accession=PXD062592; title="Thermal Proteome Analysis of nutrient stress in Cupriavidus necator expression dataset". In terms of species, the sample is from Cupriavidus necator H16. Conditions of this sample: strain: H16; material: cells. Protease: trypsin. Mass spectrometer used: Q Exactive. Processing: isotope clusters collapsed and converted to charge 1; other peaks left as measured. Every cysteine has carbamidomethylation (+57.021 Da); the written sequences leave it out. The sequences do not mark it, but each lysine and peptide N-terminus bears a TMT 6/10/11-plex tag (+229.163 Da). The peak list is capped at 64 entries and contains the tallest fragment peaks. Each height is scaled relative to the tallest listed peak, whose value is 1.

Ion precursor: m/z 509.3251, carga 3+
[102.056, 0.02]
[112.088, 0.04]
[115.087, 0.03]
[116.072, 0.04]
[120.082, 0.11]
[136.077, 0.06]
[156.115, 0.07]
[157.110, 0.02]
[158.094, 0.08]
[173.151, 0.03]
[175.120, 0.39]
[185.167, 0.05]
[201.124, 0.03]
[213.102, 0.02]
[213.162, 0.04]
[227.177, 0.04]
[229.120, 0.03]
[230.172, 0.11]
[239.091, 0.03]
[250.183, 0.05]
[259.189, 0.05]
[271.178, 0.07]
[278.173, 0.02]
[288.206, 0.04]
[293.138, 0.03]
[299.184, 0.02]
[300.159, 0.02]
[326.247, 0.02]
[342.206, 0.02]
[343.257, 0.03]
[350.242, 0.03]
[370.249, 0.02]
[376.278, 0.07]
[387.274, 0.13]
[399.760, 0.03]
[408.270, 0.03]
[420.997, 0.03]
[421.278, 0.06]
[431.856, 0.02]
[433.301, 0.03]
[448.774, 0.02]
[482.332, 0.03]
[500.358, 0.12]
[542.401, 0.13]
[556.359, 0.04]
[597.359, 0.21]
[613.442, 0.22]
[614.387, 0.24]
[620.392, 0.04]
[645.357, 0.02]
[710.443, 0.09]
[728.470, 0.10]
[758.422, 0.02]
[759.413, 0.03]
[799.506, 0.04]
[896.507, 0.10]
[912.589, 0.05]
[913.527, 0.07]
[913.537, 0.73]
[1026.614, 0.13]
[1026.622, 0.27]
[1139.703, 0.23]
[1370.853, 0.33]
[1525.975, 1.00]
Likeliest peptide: LRDLADLIVLR - 99%
Theoretical neutral mass: 1524.9555 Da | Precursor mass error: -1.3 ppm | Bond coverage: 10 of 10 | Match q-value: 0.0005 | Source protein: Geranyl transferase (ispA, Q0K859) | Protein positions: 282-292 | Organism: Cupriavidus necator | Neutral mass: 1524.953 Da | Stretches of unproven order: none
Ions assigned:
mz,ion
1525.975,precursor
175.120,y1
614.387,b3
1139.703,b8
613.442,y5
597.359,b3-NH3
1026.614,b7
387.274,y3
500.358,y4
230.172,tag ion
728.470,y6
896.507,b6-NH3
710.443,b4-NH3
158.094,y1-NH3
271.178,y2-NH3
913.527,b6
250.183,b2^2+
912.589,y8
112.088,Imm-R-NH3
799.506,y7
288.206,y2
343.257,b1
399.760,b5^2+
482.332,b2-NH3
300.159,int(DLA)
157.110,y1-H2O
299.184,b3-NH3^2+
342.206,int(DLI)
370.249,y3-NH3
326.247,int(LIV)